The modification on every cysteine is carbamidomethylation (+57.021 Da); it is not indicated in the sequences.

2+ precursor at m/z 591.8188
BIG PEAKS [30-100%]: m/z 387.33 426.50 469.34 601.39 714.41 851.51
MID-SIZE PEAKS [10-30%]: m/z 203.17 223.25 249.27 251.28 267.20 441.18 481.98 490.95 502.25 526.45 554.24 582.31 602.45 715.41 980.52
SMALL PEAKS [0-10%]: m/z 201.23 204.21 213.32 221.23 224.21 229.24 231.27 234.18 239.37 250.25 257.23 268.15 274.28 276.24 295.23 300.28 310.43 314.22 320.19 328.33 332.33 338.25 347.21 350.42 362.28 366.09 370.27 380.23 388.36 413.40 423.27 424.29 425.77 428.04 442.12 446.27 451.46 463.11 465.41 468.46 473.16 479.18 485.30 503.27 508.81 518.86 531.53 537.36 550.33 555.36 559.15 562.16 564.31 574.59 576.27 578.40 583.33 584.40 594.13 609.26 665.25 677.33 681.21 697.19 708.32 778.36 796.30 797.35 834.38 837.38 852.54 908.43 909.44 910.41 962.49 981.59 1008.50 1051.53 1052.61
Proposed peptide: MAEHIVDLVR (confidence 99%)
PTMs: none
Calculated monoisotopic mass: 1181.6227 Da
Precursor mass error: +0.3 ppm
Explained intensity: 74%
Bond coverage: 8 of 9
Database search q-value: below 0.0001
Source protein: Aerobic glycerol-3-phosphate dehydrogenase (glpD, P18158)
Protein positions: 383-392
Fragment assignments:
203.17	b(2)
257.23	y(2)-NH3
274.28	y(2)
314.22	b(3)-H2O
332.33	b(3)
370.27	y(3)-NH3
387.33	y(3)
388.36	y(3) M+1
426.50	y(7)^2
441.18	a(4)
469.34	b(4)
481.98	y(8)-H2O^2
485.30	y(4)-NH3
490.95	y(8)^2
502.25	y(4)
503.27	y(4) M+1
526.45	y(9)^2
554.24	a(5)
582.31	b(5)
583.33	b(5) M+1
601.39	y(5)
602.45	y(5) M+1
681.21	b(6)
714.41	y(6)
715.41	y(6) M+1
796.30	b(7)
797.35	b(7) M+1
851.51	y(7)
852.54	y(7) M+1
962.49	y(8)-H2O
980.52	y(8)
981.59	y(8) M+1
1051.53	y(9)
1052.61	y(9) M+1

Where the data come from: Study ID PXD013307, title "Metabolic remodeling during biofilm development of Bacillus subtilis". Taxonomy: Bacillus subtilis subsp. subtilis NCIB 3610 = ATCC 6051 = DSM 10. Cleaved with trypsin. The spectra were recorded with HCD fragmentation. Fragments were measured at unit resolution, so match them within 0.5 m/z.